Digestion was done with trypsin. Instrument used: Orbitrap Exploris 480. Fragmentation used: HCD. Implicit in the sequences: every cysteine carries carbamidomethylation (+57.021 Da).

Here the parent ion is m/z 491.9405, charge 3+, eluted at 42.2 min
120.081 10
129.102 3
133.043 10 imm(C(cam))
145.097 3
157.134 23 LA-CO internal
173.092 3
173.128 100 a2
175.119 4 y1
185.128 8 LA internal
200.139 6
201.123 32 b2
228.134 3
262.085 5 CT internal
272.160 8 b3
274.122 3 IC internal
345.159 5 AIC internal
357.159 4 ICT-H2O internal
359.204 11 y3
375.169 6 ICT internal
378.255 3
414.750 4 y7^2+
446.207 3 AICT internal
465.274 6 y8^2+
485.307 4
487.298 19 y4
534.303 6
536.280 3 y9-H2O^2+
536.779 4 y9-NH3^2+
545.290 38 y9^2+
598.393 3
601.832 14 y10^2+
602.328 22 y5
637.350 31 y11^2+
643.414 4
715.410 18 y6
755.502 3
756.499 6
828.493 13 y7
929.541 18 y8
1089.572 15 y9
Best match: SLAICTLLDKPSR
Probability: 0.99
Alternative assignments: none close
Modifications: only the fixed ones
Elemental formula: C63H112N18O20S
Theoretical neutral mass: 1472.8021 Da
Precursor mass error: -1.6 ppm
Backbone bonds with an ion: 10 of 12
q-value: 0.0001
Residues whose order the peaks leave open: S1-L2, P11-S12